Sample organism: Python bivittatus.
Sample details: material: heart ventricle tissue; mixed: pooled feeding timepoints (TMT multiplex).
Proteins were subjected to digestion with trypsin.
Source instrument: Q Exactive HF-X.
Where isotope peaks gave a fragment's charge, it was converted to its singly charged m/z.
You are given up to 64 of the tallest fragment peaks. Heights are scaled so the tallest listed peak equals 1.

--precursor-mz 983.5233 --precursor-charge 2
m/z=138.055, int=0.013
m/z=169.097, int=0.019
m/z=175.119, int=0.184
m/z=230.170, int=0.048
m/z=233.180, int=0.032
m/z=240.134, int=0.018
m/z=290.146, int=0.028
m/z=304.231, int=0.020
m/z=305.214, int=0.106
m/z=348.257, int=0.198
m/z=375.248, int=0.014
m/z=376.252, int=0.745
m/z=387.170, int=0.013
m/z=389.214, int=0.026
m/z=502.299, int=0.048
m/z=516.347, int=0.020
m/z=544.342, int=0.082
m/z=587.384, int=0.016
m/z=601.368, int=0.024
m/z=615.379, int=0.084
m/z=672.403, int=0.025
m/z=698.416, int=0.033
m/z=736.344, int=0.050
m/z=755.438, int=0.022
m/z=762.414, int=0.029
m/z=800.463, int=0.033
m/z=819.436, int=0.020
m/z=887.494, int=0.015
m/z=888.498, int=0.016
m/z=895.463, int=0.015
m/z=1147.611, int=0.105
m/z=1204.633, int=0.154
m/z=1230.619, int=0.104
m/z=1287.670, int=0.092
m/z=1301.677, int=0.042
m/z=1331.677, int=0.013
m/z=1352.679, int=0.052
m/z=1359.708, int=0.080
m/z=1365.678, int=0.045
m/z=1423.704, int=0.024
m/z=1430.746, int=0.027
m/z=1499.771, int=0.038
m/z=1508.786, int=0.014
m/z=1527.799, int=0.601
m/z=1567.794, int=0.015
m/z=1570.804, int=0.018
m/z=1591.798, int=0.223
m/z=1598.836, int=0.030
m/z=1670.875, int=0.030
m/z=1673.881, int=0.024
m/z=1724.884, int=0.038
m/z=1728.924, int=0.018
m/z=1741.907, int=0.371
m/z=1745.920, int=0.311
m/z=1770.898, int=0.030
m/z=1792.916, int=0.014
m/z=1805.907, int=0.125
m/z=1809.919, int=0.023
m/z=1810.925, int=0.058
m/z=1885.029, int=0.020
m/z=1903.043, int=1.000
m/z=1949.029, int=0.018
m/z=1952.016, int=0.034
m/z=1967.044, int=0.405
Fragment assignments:
* 175.119 = y1
* 240.134 = int. PAA
* 290.146 = y2
* 305.214 = intact tag
* 348.257 = a1
* 376.252 = b1
* 387.170 = int. PAAM(+15.99)
* 389.214 = y3
* 502.299 = y4
* 516.347 = a3
* 544.342 = b3
* 587.384 = a4
* 601.368 = y5
* 615.379 = b4
* 672.403 = y6
* 698.416 = b5-CH4SO
* 755.438 = b6-CH4SO
* 762.414 = b5
* 800.463 = y7
* 819.436 = b6
* 887.494 = y8
* 888.498 = y8 iso1
* 1147.611 = y10
* 1204.633 = y11
* 1287.670 = y12-CH4SO
* 1301.677 = b11-CH4SO
* 1365.678 = b11
Proposed sequence: (+304.21)-APAAM(+15.99)GPYSQAVLVDR, 99%
Calculated monoisotopic mass: 1965.0314 Da | Share of listed intensity explained: 36% | Bonds covered: 13 of 15 | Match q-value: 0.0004 | Observed mass: 1965.032 Da